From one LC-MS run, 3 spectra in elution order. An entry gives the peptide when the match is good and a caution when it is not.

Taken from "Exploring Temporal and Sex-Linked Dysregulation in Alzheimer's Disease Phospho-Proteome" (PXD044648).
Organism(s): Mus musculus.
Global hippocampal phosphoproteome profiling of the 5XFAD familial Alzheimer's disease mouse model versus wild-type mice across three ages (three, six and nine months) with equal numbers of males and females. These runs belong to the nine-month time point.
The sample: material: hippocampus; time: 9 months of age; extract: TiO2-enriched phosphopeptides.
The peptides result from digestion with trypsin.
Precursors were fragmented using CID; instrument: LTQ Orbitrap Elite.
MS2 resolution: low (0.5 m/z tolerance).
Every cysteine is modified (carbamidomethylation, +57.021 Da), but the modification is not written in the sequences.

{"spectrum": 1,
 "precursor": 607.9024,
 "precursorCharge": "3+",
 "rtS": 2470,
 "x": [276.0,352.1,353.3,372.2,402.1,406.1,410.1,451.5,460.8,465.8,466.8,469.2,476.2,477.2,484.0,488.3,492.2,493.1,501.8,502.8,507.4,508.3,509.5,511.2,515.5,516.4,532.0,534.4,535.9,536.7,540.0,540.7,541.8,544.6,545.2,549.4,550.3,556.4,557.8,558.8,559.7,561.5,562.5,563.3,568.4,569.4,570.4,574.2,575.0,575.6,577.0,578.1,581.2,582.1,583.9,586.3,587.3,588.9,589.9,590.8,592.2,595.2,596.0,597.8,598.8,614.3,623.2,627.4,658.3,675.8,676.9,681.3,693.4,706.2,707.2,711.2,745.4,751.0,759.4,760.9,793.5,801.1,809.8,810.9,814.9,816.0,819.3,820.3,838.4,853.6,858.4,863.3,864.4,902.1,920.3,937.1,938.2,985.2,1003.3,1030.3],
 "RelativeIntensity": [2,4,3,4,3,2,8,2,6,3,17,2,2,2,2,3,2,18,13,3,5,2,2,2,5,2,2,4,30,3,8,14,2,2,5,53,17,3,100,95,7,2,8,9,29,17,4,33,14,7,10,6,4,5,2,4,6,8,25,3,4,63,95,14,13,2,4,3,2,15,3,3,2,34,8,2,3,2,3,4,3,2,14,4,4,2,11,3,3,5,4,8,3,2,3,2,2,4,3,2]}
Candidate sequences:
- ESSDS[Phospho]TNTTIEDEDAK (40%)
- ESS[Phospho]DSTNTTIEDEDAK (30%)
- ES[Phospho]SDSTNTTIEDEDAK (25%)
Too few site-determining ions to place the modification firmly.
Source protein: Calcium/calmodulin-dependent protein kinase type II subunit beta (Camk2b, P28652)
Residues: 393-408
Peak identities (top candidate): 706.2 y6+ | 574.2 b11-H3PO4++ | 568.4 y10++ | 493.1 b9-H2O++ | 819.3 y7+ | 577.0 y5+ | 707.2 y6+ iso1 | 820.3 y7+ iso1 | 1003.3 b9+ | 920.3 y8+ | 801.1 b7+ | 902.1 b8+

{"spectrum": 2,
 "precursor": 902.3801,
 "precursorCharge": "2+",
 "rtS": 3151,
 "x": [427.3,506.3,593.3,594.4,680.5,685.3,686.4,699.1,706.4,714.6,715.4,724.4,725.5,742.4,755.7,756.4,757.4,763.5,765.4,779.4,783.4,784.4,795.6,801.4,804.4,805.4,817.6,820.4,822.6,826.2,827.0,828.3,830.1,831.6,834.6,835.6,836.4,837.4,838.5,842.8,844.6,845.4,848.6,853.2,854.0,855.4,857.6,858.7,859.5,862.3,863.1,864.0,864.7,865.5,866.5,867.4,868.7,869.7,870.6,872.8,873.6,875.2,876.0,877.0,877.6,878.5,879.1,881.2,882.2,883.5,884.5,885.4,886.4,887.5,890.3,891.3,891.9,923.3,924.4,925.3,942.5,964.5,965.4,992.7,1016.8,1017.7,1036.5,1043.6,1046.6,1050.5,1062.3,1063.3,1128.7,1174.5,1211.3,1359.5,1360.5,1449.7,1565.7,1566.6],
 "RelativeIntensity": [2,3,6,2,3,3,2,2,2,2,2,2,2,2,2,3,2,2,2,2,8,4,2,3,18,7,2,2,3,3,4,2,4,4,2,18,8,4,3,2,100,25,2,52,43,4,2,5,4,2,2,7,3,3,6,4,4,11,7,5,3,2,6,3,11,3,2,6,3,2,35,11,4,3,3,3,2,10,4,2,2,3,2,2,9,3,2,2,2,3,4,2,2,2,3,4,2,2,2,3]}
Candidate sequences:
- THSTS[Phospho]SSIGSGESPFSR (30%)
- THSTSS[Phospho]SIGSGESPFSR (25%)
- THSTSSS[Phospho]IGSGESPFSR (20%)
- T[Phospho]HSTSSSIGSGESPFSR (5%)
Too few site-determining ions to place the modification firmly.
Peak identities (top candidate): 853.2 p-H3PO4++ | 923.3 y9+ | 783.4 b8-H3PO4+ or y15++ | 881.2 b8+ | 593.3 y5+ | 866.5 y8+ | 924.4 y9+ iso1 | 1359.5 y13-H2O+ | 506.3 y4+ | 1211.3 b12+ | 882.2 b8+ iso1 | 1036.5 y10+ | 1565.7 y15+ | 594.4 y5+ iso1 | 779.4 y7+

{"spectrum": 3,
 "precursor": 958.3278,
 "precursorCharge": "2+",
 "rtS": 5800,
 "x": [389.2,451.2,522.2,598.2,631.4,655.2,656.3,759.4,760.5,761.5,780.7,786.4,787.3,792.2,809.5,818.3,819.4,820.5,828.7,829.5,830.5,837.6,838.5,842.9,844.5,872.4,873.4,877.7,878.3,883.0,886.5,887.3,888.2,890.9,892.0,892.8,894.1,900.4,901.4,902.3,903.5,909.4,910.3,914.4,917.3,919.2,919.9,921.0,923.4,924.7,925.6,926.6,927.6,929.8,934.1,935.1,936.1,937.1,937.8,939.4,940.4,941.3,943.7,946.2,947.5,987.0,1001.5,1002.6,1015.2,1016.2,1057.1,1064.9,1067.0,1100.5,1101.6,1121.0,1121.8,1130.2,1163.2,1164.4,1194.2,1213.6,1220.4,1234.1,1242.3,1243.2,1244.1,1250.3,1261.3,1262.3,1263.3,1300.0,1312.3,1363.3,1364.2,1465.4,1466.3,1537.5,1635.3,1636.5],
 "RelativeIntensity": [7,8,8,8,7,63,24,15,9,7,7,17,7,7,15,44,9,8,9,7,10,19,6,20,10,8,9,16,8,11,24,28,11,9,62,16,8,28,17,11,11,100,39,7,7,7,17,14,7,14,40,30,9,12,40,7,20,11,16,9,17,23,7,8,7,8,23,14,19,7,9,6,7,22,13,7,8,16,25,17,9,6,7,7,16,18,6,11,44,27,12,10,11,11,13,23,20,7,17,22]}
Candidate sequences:
- EESEES[Phospho]EDDMGFGLFD (50%)
- EESEES[Phospho]DEDMGFGLFD (40%)
- EES[Phospho]EESEDDMGFGLFD (10%)
Peak identities (top candidate): 909.4 p-H3PO4++ | 655.2 y6+ | 1261.3 b10+ | 1262.3 b10+ iso1 | 1163.2 b10-H3PO4+ | 656.3 y6+ iso1 | 1465.4 b12+ | 1466.3 b12+ iso1 | 1015.2 b8+ | 1243.2 b10-H2O+ | 1164.4 b10-H3PO4+ iso1 | 786.4 y7+ | 1130.2 b9+ | 1312.3 y11+ | 451.2 y4+ | 598.2 y5+ | 917.3 b8-H3PO4+ | 1220.4 b11-H3PO4+ | 1016.2 b8+ iso1 | 1537.5 b14-H3PO4+ | 787.3 y7+ iso1 | 1244.1 b10-H2O+ iso1